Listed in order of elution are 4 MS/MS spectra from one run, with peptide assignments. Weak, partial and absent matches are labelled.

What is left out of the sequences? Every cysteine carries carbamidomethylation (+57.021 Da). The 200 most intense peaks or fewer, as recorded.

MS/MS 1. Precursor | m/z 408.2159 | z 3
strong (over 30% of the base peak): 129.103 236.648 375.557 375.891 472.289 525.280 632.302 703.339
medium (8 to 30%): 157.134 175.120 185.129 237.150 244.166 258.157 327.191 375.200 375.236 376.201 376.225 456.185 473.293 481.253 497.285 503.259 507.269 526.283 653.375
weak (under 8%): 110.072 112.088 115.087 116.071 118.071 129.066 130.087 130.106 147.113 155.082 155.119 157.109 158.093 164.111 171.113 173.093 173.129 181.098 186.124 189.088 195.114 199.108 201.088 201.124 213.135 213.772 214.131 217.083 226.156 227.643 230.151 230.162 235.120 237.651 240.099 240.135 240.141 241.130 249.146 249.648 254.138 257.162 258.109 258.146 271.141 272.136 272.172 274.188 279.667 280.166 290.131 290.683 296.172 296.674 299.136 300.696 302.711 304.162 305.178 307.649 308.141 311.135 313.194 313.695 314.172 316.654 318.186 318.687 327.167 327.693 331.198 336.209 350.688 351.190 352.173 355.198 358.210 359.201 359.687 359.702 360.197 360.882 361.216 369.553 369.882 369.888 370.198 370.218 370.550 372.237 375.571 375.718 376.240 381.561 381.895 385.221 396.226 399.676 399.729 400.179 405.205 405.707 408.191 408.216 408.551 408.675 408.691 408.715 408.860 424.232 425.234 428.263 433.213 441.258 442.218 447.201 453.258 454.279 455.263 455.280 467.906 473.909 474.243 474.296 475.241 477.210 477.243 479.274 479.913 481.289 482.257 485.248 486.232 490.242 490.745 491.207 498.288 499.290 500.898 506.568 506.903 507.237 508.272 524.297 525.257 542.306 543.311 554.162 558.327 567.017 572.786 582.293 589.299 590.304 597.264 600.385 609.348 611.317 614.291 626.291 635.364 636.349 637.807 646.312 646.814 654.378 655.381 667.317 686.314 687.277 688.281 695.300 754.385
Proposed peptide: RTPS[Phospho]TKPTVR
Conf.: likely
Other possibilities: RTPST[Phospho]KPTVR [long shot]
Positional isomers that this scan does not fully resolve.
Protein: Protein MTSS 2 (MTSS2, Q765P7)
Taxon: Homo sapiens
Annotated peaks under the best match:
ion	m/z
y(1)	175.120
y(2)	274.188
y(3)	375.236
y(4)	472.289
y(4)++	236.648
y(5)	600.385
y(5)++	300.696
b(2)	258.157
y(1)-H2O	157.109
y(1)-NH3	158.093
y(2)-NH3	257.162
y(3)-NH3	358.210
y(4)-H2O	454.279
y(4)-NH3	455.263
y(4)-H2O++	227.643
y(9)-NH3++	525.257
b(2)-NH3	241.130
b(4)-H3PO4	424.232
b(5)-H3PO4	525.280
b(6)-H3PO4	653.375
b(6)-H3PO4++	327.191
b(7)-H3PO4++	375.718
a(2)	230.162
precursor-H3PO4+++	375.557
precursor+++	408.216
internal-TP-CO	171.113
internal-TV-CO	173.129
internal-TP-H2O	181.098
internal-TP	199.108
internal-TV	201.124
internal-KP	226.156
internal-TK	230.151
immonium R-NH3	112.088
y(4)++ isotope	237.150
y(4)++ 2nd isotope	237.651
b(6)-H3PO4++ isotope	327.693
precursor-H3PO4+++ isotope	375.891
precursor-H3PO4+++ 2nd isotope	376.225
precursor+++ isotope	408.551
b(4)-H3PO4 isotope	425.234
y(4)-H2O isotope	455.280
y(4) isotope	473.293
y(4) 2nd isotope	474.296
b(5)-H3PO4 isotope	526.283
b(6)-H3PO4 isotope	654.378
b(6)-H3PO4 2nd isotope	655.381

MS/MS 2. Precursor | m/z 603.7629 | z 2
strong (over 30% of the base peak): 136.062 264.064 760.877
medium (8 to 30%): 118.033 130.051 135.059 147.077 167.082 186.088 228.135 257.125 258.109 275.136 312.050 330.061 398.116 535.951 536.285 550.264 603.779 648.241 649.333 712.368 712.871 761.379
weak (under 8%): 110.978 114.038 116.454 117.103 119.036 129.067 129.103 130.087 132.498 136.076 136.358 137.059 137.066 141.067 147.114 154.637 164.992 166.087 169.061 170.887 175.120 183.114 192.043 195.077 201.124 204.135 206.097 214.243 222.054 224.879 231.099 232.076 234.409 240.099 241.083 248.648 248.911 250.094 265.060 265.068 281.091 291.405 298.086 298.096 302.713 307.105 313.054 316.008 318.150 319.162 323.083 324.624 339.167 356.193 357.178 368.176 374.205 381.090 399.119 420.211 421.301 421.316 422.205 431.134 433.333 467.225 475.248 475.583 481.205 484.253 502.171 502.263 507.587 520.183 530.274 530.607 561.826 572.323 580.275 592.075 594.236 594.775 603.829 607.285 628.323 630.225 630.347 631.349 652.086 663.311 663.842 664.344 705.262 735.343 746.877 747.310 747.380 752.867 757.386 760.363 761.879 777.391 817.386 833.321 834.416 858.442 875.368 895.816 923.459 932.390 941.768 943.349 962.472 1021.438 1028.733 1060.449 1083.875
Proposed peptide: GQPS[Phospho]PSAQVQQ
Conf.: likely
Other possibilities: GQPSPS[Phospho]AQVQQ [long shot]
Positional isomers that this scan does not fully resolve.
Protein: Isoform Alpha-1 of Mitogen-activated protein kinase 10 (MAPK10, P53779-2)
Taxon: Homo sapiens
Annotated peaks under the best match:
ion	m/z
y(1)	147.077
y(2)	275.136
y(3)	374.205
y(4)	502.263
y(7)	757.386
y(9)	1021.438
b(2)	186.088
b(7)	705.262
b(8)	833.321
b(9)	932.390
b(10)	1060.449
y(1)-H2O	129.067
y(1)-NH3	130.051
y(2)-H2O	257.125
y(2)-NH3	258.109
y(3)-H2O	356.193
y(3)-NH3	357.178
y(4)-H2O	484.253
y(9)-H3PO4	923.459
b(2)-NH3	169.061
b(7)-H3PO4	607.285
b(8)-H3PO4	735.343
b(9)-H3PO4	834.416
b(10)-H3PO4	962.472
internal-PS[Phospho]PSA	520.183
internal-PS[Phospho]PSAQ	648.241

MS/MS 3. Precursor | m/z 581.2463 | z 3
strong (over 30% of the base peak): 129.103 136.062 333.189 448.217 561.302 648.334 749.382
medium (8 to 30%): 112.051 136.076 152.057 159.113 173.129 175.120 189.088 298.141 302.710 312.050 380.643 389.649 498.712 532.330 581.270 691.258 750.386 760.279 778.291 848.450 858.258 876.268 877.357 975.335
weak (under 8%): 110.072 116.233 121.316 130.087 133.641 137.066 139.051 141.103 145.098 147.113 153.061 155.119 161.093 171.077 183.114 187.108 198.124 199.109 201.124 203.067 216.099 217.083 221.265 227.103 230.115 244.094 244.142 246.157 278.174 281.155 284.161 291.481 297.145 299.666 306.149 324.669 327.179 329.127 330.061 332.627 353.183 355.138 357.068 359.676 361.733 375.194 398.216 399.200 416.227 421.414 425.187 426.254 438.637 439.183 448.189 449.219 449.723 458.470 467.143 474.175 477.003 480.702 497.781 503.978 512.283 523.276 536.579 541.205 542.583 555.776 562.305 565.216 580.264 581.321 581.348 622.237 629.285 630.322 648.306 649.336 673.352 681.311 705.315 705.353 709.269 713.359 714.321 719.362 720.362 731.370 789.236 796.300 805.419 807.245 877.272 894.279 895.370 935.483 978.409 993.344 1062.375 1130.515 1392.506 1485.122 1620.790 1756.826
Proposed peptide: SRT[Phospho]AS[Phospho]GSSVTSLDGTR
Conf.: very likely
Other possibilities: S[Phospho]RTAS[Phospho]GSSVTSLDGTR [long shot]
Positional isomers that this scan does not fully resolve.
Elemental formula: C61H110N22O33P2
Precursor error: +5.2 ppm
Protein: Protein NDRG1 (NDRG1, Q92597)
Taxon: Homo sapiens
Annotated peaks under the best match:
ion	m/z
y(1)	175.120
y(3)	333.189
y(4)	448.217
y(5)	561.302
y(5)++	281.155
y(6)	648.334
y(6)++	324.669
y(7)	749.382
y(7)++	375.194
y(8)	848.450
y(9)	935.483
b(2)	244.142
b(7)	807.245
b(8)	894.279
b(9)	993.344
y(4)-NH3++	216.099
y(6)-H2O	630.322
y(7)-H2O	731.370
b(3)-H3PO4	327.179
b(4)-H3PO4	398.216
b(5)-H3PO4	565.216
b(6)-H3PO4	622.237
b(7)-H3PO4	709.269
b(7)-H2O	789.236
b(7)-H3PO4++	355.138
b(8)-H3PO4	796.300
b(8)-H2O	876.268
b(8)-H2O++	438.637
b(9)-H3PO4	895.370
b(9)-H2O	975.335
b(9)-H3PO4++	448.189
b(10)-H3PO4++	498.712
b(13)-NH3	1392.506
internal-SV-CO	159.113
internal-TS-CO	161.093
internal-TS-H2O	171.077
internal-VT-CO	173.129
internal-VT-H2O	183.114
internal-SV	187.108
internal-TS	189.088
internal-VT	201.124
y(4) isotope	449.219
y(5) isotope	562.305
y(6) isotope	649.336
y(7) isotope	750.386
b(8)-H2O isotope	877.272

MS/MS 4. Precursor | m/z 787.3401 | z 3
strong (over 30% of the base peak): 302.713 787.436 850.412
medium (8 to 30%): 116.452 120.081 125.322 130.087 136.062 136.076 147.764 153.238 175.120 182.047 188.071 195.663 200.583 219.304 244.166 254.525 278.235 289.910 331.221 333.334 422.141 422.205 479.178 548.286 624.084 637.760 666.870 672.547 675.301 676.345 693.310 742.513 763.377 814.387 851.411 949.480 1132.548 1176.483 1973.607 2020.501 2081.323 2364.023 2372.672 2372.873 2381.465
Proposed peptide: FSEDTLSS[Phospho]YTEAVSSQEMLR
Conf.: long shot
Other possibilities: FSEDTLSSYT[Phospho]EAVSSQEMLR [long shot]; FSEDTLS[Phospho]SYTEAVSSQEMLR [long shot]; FSEDTLSSY[Phospho]TEAVSSQEMLR [long shot]
Positional isomers that this scan does not fully resolve.
Protein: Transmembrane protein 94 (TMEM94, Q12767)
Taxon: Homo sapiens
Annotated peaks under the best match:
ion	m/z
y(1)	175.120
y(4)	548.286
y(5)	676.345
y(6)	763.377
y(7)	850.412
y(8)	949.480
b(4)	479.178
b(6)	693.310
b(6)-H2O	675.301
immonium F	120.081
immonium Y	136.076
y(7) isotope	851.411

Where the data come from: The material is from Homo sapiens. Digest: trypsin. Fragmentation: HCD; instrument: Q Exactive HF.